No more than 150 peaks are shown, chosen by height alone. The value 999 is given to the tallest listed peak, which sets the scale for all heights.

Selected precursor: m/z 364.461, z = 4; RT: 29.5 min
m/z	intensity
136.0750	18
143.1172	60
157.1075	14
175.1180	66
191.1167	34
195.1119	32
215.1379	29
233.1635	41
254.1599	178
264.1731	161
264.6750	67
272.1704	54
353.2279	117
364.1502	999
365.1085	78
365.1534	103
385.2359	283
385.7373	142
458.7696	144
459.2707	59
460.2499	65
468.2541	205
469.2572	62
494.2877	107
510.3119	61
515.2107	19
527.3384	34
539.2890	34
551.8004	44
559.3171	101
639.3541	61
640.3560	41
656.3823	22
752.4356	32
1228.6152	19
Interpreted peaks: y6^2 at 385.24, b4 at 468.25, b2 at 254.16, y4^2 at 264.17, y7^2 at 458.77, y6^2 13C at 385.74, b3 at 353.23, y8^2 at 494.29, y4^2 13C at 264.68, y1 at 175.12, b4 13C at 469.26, y5-NH3 at 639.35, y4-NH3 at 510.31, y7^2 13C at 459.27, y2 at 272.17, y9^2 at 551.80, y5-NH3 13C at 640.36, b5 at 539.29, y4 at 527.34, y6-NH3 at 752.44, y5 at 656.38, y1-H2O at 157.11
Candidate peptides:
1. RPVDAFLEVRPR 0.99
Molecular formula: C65H107N21O17; Calculated monoisotopic mass: 1453.8154 Da; Matched intensity: 55%; Cleavages seen: 9 of 11; From protein: NAD(P)H nitroreductase acg (MSMEI_5108, I7G751); Neutral mass: 1453.815 Da; Residues whose order the peaks leave open: R1-P2, V9-R10

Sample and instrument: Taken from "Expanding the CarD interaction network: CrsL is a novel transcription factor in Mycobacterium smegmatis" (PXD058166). Source organism: Mycolicibacterium smegmatis. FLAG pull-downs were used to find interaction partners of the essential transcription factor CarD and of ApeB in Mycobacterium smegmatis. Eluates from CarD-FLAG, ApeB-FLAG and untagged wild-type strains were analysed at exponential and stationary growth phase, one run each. Experimental condition: material: cells; genotype: CarD-FLAG; treatment: anhydrotetracycline induction; dose: 1 ng/mL anhydrotetracycline; time: stationary phase (24 h); medium: Middlebrook 7H9 with 0.2% glycerol and 0.05% Tween 80; extract: anti-FLAG immunoprecipitation eluate. Digested with trypsin. Fragmentation: HCD; instrument: Orbitrap Fusion Lumos.